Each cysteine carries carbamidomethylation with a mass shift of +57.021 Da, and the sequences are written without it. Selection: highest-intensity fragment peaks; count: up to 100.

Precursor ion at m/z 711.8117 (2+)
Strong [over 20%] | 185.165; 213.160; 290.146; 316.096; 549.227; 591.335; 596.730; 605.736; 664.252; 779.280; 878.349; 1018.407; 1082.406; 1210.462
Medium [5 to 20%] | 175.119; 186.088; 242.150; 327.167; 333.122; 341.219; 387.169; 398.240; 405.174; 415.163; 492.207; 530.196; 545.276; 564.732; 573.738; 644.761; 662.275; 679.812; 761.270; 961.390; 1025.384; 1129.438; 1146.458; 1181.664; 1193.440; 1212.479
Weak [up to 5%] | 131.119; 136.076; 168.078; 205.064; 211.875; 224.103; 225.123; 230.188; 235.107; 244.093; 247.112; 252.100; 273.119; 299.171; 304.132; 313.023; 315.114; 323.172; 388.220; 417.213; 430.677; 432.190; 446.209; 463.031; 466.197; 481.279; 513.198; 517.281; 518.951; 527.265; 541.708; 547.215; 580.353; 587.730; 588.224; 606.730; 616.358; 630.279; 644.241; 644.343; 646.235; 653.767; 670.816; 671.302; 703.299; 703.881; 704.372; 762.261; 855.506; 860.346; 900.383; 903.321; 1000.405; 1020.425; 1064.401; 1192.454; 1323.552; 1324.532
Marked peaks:
mz,ion
175.12,y1 +R
290.15,y2 +D
405.17,y3 +D
492.21,y4 +S
549.23,y5 +G
664.25,y6 +D
779.28,y7 +D
878.35,y8 +V
1025.38,y9 +M(+15.99)
513.20,y9²⁺
1082.41,y10 +G
541.71,y10²⁺
1210.46,y11 +Q
605.74,y11²⁺
1323.55,y12 +L
662.28,y12²⁺
213.16,b2 +VL
341.22,b3 +Q
398.24,b4 +G
545.28,b5 +M(+15.99)
644.34,b6 +V
273.12,y2-NH3
761.27,y7-H2O
762.26,y7-NH3
860.35,y8-H2O
430.68,y8-H2O²⁺
961.39,y9-CH4SO
1018.41,y10-CH4SO
1064.40,y10-H2O
1146.46,y11-CH4SO
1192.45,y11-H2O
1193.44,y11-NH3
573.74,y11-CH4SO²⁺
596.73,y11-H2O²⁺
630.28,y12-CH4SO²⁺
653.77,y12-NH3²⁺
481.28,b5-CH4SO
527.27,b5-H2O
185.17,a2
517.28,a5
679.81,precursor-CH4SO²⁺
703.30,precursor-NH3²⁺
186.09,QG internal
205.06,GM(+15.99) internal
242.15,LQ internal
247.11,M(+15.99)V internal
299.17,LQG internal
304.13,GM(+15.99)V internal
333.12,QGM(+15.99) internal
432.19,QGM(+15.99)V internal
446.21,LQGM(+15.99) internal
Proposed sequence: VLQGM(+15.99)VDDGSDDR
Chance of being right: 99%
Modified residues: oxidation on M5
Calculated monoisotopic mass: 1421.6093 Da
Source protein: PDZ and LIM domain protein 3 (PDLIM3, Q53GG5)
Residues: 255-267
Species: Homo sapiens
Observed mass: 1421.609 Da

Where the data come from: Organism of origin: Homo sapiens. Digested with trypsin. The spectra were recorded with HCD fragmentation.